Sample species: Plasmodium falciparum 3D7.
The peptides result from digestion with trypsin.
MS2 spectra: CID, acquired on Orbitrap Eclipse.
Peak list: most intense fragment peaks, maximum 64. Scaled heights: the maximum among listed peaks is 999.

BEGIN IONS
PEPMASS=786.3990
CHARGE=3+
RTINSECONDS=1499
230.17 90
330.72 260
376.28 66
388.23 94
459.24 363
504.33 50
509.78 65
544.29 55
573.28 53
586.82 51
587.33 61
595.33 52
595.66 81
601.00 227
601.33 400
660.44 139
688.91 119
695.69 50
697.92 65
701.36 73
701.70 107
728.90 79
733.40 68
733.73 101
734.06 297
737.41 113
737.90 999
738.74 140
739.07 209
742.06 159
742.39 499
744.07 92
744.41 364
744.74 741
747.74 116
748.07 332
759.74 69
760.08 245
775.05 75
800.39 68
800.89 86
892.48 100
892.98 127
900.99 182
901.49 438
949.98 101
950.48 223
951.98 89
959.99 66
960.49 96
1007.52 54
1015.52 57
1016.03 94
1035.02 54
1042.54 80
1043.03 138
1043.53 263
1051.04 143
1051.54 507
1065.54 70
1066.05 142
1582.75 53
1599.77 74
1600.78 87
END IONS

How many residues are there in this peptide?
It contains 13 residues.

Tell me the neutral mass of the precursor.
Subtract 1.00728 from the m/z and multiply the result by 3: 2356.175 Da.

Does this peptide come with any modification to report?
Yes. The peptide carries the following: a TMT 6/10/11-plex tag on the N-terminus, a TMT 6/10/11-plex tag on K5, phosphorylation on S7 and a TMT 6/10/11-plex tag on K13.

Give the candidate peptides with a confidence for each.
[+229.1629]-NDNQK[+229.1629]NS[+79.9663]NEDRQK[+229.1629]
Conf.: 99%
Other contenders: nothing close

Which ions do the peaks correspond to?
459.24 -> b2, 330.72 -> y3^2, 950.48 -> y11^2 M+1, 900.99 -> y11-98^2, 660.44 -> y3, 949.98 -> y11^2, 388.23 -> y4^2, 230.17 -> cleaved tag, 1600.78 -> b10-98 M+1, 800.89 -> b10-98^2 M+1, 1599.77 -> b10-98, 800.39 -> b10-98^2, 376.28 -> y1, 509.78 -> y6^2, 587.33 -> b6^2 M+1, 544.29 -> y7-98^2, 573.28 -> b3, 586.82 -> b6^2, 504.33 -> y2

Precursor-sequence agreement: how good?
Calculation gives m/z 786.3986, hence an error of +0.5 ppm.

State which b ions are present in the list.
b2, b3 and b6.

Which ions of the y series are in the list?
y1, y2, y3, y4, y6 and y11.

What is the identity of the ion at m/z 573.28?
The signal at m/z 573.28 corresponds to b3, namely the first 3 residues (NDN), charge 1+.